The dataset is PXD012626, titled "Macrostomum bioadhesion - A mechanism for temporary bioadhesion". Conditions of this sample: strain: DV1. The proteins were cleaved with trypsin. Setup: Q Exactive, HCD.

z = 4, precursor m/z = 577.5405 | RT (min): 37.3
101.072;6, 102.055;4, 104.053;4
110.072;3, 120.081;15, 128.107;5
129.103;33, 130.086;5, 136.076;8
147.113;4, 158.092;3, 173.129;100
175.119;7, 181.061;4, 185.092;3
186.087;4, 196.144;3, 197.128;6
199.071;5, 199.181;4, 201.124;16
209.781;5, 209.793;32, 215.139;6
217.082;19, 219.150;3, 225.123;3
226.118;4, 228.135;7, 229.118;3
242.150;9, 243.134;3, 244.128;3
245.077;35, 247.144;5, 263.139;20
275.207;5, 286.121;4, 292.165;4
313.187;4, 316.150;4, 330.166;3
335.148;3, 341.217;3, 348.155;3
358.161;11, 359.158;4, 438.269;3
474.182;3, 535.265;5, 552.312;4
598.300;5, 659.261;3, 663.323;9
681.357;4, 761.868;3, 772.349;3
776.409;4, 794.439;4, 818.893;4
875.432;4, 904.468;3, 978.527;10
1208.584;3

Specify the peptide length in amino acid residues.
20 residues long.

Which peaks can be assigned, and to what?
147.113 is y1 +K | 275.207 is y2 +K | 438.269 is y3 +Y | 552.312 is y4 +N | 681.357 is y5 +E | 794.439 is y6 +L | 978.527 is y8 +PS | 1208.584 is y10 +DD | 761.868 is y13²⁺ +ADK | 818.893 is y14²⁺ +N | 875.432 is y15²⁺ +L | 201.124 is b2 +SL | 316.150 is b3 +D | 129.103 is y1-H2O | 130.086 is y1-NH3 | 173.129 is a2 | 330.166 is SLE internal | 341.217 is ILN internal | 358.161 is LDE internal | 359.158 is DKD internal | 474.182 is DKDD internal | 102.055 is Imm-E | 136.076 is Imm-Y

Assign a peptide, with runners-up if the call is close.
SLDEILNADKDDPSLENYKK (prob. 99%)

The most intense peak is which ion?
At m/z 173.129 the ion is a2, which denotes the first 2 residues (SL), charge 1+, minus CO.